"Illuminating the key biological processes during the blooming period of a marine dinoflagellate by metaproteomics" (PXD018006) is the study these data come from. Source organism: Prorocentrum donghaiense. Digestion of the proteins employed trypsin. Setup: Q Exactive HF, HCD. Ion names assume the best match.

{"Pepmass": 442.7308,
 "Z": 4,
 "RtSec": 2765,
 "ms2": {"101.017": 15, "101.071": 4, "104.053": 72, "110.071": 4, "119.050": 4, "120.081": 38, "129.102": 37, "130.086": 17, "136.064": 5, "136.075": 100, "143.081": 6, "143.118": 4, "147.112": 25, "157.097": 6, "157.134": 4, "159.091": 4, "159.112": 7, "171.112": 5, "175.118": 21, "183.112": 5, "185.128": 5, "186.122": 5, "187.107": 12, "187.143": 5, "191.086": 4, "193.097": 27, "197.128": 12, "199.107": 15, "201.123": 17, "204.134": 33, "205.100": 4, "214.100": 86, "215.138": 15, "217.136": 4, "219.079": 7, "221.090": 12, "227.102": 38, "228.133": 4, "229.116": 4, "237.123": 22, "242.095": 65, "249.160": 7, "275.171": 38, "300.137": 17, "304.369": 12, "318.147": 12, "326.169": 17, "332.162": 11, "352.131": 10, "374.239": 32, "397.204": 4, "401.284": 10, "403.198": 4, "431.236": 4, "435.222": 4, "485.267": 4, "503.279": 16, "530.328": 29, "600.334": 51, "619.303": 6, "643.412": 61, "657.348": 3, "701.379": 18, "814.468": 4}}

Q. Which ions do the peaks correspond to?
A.
136.08 → immonium Y
104.05 → immonium M
600.33 → y6
275.17 → y3
129.10 → y1-H2O
204.13 → y2
374.24 → y4
147.11 → y1
701.38 → y7
326.17 → internal PEV
130.09 → y1-NH3
300.14 → b3-H2O
503.28 → y5
187.11 → b2
318.15 → b3
332.16 → internal SML
352.13 → internal MGY
159.11 → a2
186.12 → y2-H2O
431.24 → b4
228.13 → internal VAG
435.22 → internal GYIT
814.47 → y8
403.20 → internal SMLA
485.27 → y5-H2O
397.20 → internal PEVA

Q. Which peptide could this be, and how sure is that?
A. VSMLATMGYITPEVAGK (very strong, 99%)

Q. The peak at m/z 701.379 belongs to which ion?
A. The ion at m/z 701.379 is y7, corresponding to the last 7 residues (TPEVAGK), charge 1+.

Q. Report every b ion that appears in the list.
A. b2, b3 and b4.

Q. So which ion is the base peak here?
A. m/z 136.075 is due to immonium Y, that is, the immonium ion of tyrosine.

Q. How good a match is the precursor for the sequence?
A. The error is -0.3 ppm, given a calculated m/z of 442.7309.